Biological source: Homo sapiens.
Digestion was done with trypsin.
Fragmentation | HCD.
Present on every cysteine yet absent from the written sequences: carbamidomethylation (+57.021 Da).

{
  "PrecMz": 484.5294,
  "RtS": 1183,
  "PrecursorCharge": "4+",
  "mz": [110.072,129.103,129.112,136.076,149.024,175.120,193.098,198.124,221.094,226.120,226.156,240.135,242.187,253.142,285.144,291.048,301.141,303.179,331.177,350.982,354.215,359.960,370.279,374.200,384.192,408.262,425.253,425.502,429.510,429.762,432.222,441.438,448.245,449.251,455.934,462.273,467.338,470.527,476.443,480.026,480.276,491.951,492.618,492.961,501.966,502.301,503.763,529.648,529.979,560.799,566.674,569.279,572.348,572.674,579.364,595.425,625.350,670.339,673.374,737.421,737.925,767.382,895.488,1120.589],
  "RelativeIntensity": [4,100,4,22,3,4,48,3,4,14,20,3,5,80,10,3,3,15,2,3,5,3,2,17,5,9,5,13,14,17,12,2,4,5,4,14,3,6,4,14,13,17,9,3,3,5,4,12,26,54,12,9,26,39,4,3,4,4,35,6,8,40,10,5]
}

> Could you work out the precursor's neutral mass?
It is 1934.088 Da, since (m/z − 1.00728) × 4 gives that value.

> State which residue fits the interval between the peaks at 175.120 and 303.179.
The gap equals 128.059 and corresponds to glutamine (Q), which has a residue mass of 128.059.

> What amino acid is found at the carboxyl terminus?
Arginine, symbol R.

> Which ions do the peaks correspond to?
ion	m/z
y1 +R	175.120
y2 +Q	303.179
y3 +E	432.222
y4 +H	569.279
y4++	285.144
y6 +PT	767.382
y6++	384.192
y7 +K	895.488
y7++	448.245
y9 +PQ	1120.589
y9++	560.799
y9+++	374.200
y11++ +PK	673.374
y11+++	449.251
y12++ +K	737.421
y12+++	491.951
y13+++ +I	529.648
y14+++ +K	572.348
y14++++	429.510
b2 +GY	221.094
b4 +KI	462.273
b7++ +KPK	408.262
b13+++	501.966
y8-NH3++	503.763
b3-H2O	331.177
a2	193.098
precursor-H2O++++	480.026
precursor-NH3++++	480.276
int(PQ-CO)	198.124
int(PQ)	226.120
int(KP)	226.156
int(KI)	242.187
int(KPQ)	354.215
int(KIKP)	467.338
int(PKPQK)	579.364
immonium H	110.072
immonium Y	136.076
y14++++ isotope	429.762
b13+++ isotope	502.301
y12++ isotope	737.925

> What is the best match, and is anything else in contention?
{"GYKIKPKPQKPTHEQR": "99%"}